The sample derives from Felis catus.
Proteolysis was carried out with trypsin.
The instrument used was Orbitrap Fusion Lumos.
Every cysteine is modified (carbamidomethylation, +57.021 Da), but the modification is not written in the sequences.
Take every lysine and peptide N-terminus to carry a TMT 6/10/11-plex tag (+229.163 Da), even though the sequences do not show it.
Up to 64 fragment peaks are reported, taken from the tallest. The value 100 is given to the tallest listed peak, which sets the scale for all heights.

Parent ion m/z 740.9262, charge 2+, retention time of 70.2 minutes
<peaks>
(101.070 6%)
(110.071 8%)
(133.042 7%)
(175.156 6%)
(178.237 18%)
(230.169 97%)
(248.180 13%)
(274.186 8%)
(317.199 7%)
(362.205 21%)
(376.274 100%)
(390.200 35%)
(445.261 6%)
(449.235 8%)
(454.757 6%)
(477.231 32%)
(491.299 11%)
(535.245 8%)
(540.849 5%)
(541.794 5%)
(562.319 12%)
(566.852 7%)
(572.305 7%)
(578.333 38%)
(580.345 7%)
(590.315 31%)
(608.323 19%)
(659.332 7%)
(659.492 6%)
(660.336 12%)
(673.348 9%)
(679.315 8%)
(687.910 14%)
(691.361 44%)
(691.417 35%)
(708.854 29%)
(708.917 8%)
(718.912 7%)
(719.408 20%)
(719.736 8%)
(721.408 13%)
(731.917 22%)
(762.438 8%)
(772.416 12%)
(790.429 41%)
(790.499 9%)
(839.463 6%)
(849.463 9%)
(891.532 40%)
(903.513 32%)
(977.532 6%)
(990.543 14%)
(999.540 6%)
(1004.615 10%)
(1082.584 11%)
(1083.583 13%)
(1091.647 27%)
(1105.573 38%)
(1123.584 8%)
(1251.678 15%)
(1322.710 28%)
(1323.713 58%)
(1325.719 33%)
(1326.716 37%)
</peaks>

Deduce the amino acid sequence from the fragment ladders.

The precursor at m/z 740.9262, charge 2+, has a neutral mass of 1479.838 Da.

The y series is read from the C-terminus and starts from water plus a proton (19.018):
y1 376.274: +357.256 = K(+229.16)
y2 491.299: +115.025 = D
y3 578.333: +87.034 = S
y4 691.417: +113.084 = L/I
y6 891.532: +200.115 = a mass that would fit L/I + S, or T + V
y7 1004.615: +113.083 = L/I
y8 1091.647: +87.032 = S
Final y -> MH+: 389.20 = C(+57.02) with the terminal +229.16

b ions: N-terminus first, starting mass one proton (1.007):
b1 390.200: +389.193 = C(+57.02) with the terminal +229.16
b2 477.231: +87.031 = S
b3 590.315: +113.084 = L/I
b4 691.361: +101.046 = T
b5 790.429: +99.068 = V
b6 903.513: +113.084 = L/I
b7 990.543: +87.030 = S
b8 1105.573: +115.030 = D
MH+ minus water minus the last b ion: 357.26 = K(+229.16)

The peptide comes out as CSITVISDK, calculated mass 1479.837 Da. Note that the steps do not separate L from I.

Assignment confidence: 99%
Assigned peaks: y1 (376.274) | y2 (491.299) | y3 (578.333) | y4 (691.417) | y6 (891.532) | y7 (1004.615) | y8 (1091.647) | b1 (390.200) | b2 (477.231) | b3 (590.315) | b4 (691.361) | b5 (790.429) | b6 (903.513) | b7 (990.543) | b8 (1105.573) | b3-H2O (572.305) | b4-H2O (673.348) | b5-H2O (772.416) | a1 (362.205) | a2 (449.235) | a3 (562.319) | a5 (762.438) | p-H2O(2+) (731.917) | immonium C(cam) (133.042) | cleaved tag (230.169)